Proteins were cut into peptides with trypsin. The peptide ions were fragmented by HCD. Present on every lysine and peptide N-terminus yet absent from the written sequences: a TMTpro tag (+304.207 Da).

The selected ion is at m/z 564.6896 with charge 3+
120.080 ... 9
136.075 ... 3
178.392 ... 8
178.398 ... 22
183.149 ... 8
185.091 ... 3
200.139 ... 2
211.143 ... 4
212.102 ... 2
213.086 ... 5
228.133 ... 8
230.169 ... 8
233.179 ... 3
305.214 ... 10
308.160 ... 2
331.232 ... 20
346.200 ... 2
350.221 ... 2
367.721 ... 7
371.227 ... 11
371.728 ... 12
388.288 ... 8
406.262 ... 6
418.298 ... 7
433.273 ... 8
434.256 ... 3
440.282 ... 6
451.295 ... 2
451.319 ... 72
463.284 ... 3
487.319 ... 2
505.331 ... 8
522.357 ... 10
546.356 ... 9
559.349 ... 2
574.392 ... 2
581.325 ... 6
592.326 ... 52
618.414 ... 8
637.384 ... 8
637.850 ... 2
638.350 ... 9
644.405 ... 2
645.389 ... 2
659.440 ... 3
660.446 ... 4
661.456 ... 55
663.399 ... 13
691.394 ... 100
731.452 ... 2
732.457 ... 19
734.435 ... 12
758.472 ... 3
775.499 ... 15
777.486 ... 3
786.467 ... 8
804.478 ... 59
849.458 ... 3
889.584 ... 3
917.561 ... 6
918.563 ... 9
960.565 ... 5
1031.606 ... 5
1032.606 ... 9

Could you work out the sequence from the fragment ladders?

The precursor, m/z 564.6896 with charge state 3+, has neutral mass 1691.047 Da.

y series, C-terminal end first, starting from the mass of water plus a proton (19.018):
y1 451.319: +432.301 = K(+304.21)
y3 661.456: +210.137 = a gap (could be L/I + P, in either order)
y4 775.499: +114.043 = N
The last y ion falls 916.56 short of MH+, which corresponds to a stretch that the mass alone does not identify

b ions, from the N-terminus, starting at a proton (1.007):
b1 406.262: +405.255 = T with the terminal +304.21
b2 463.284: +57.022 = G
b3 592.326: +129.042 = E
b4 691.394: +99.068 = V
b5 804.478: +113.084 = L/I
b6 917.561: +113.083 = L/I
b7 1031.606: +114.045 = N
Between the last b ion and the whole peptide (MH+ - H2O): 642.44 = a stretch that the mass alone does not identify

The steps fix TGEVLLN{210.137}K, where a mass stands for residues that they leave open. L = Leu or Ile.

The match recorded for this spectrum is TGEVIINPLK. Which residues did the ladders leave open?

210.137 Da is PL, whose residues add up to 210.137.
Peptide mass: 1691.048 Da (calculated).

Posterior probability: 99%
Labelled peaks:
internal-PL-CO 183.149
internal-IN-CO 200.139
internal-PL 211.143
internal-NP 212.102
internal-IN 228.133
tag ion 305.214
y3++ 331.232
b1 406.262
y1 451.319
b2 463.284
b3 592.326
y3 661.456
a4 663.399
b4 691.394
y4-NH3 758.472
y4 775.499
b5-H2O 786.467
b5 804.478
b6 917.561
b7 1031.606